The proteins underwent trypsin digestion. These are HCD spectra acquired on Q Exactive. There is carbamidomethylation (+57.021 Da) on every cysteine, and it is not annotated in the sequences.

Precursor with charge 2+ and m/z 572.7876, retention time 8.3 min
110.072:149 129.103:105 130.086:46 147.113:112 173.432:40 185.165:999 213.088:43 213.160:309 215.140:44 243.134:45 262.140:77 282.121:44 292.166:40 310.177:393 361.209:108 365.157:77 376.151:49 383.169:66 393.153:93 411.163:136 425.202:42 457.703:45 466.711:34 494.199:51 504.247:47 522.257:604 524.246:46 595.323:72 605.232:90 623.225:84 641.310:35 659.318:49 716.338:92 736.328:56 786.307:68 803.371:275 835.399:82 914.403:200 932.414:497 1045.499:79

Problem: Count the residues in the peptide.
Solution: Peptide length = 10 residues.

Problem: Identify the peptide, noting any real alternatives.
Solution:
1. VIESGHPDYK: confident

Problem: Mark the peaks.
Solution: y1 147.113 | y2 310.177 | y3 425.202 | y4 522.257 | y5 659.318 | y6 716.338 | y7 803.371 | y8 932.414 | y8 2+ 466.711 | y9 1045.499 | b2 213.160 | b8 835.399 | y1-H2O 129.103 | y1-NH3 130.086 | y2-H2O 292.166 | y4-H2O 504.247 | y5-H2O 641.310 | y8-H2O 914.403 | y8-H2O 2+ 457.703 | a2 185.165 | internal PD 213.088 | internal IE-CO 215.140 | internal IE 243.134 | internal SGH 282.121 | internal PDY 376.151 | internal ESGH 411.163 | H immonium 110.072

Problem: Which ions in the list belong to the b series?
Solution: b2 and b8.

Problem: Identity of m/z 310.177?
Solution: That peak, m/z 310.177, is y2: the last 2 residues (YK), charge 1+.

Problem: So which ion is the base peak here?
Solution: The m/z 185.165 peak is a2, meaning the first 2 residues (VI), charge 1+, minus CO.

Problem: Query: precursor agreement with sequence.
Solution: Error +4.0 ppm vs. calculated m/z 572.7853.